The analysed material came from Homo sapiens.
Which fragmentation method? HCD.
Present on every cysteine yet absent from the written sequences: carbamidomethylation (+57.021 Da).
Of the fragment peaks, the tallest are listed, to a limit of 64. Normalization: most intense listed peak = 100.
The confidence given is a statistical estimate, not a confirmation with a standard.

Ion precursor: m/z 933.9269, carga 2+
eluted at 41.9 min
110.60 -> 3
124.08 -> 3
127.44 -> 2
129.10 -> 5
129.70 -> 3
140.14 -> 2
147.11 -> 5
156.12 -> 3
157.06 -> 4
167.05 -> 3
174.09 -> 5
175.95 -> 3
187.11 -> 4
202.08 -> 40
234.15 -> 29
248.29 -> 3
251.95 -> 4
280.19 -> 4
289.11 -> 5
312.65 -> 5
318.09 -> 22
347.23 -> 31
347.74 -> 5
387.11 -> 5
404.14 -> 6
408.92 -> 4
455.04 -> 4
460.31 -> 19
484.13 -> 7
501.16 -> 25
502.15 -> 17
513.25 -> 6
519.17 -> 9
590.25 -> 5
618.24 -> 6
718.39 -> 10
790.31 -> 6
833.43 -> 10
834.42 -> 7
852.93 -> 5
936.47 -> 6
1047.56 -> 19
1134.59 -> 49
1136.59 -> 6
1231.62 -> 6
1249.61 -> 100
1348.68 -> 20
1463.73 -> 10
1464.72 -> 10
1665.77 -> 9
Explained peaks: 147.11 (y1), 234.15 (y2), 347.23 (y3), 460.31 (y4), 718.39 (y6), 833.43 (y7), 1047.56 (y9), 1134.59 (y10), 1249.61 (y11), 1348.68 (y12), 1463.73 (y13), 1665.77 (y15), 202.08 (b2), 289.11 (b3), 404.14 (b4), 519.17 (b5), 618.24 (b6), 129.10 (y1-H2O), 387.11 (b4-NH3), 501.16 (b5-H2O), 502.15 (b5-NH3), 174.09 (a2), 590.25 (a6), 318.09 (int. SDD)
Possible sequences:
1. SNSDDVDSLTDEEILSK [99%]
Formula: C75H123N19O36
Monoisotopic mass: 1865.8378 Da
Explained intensity: 79%
From protein: Synaptotagmin-17 (SYT17, Q9BSW7)
Organism: Homo sapiens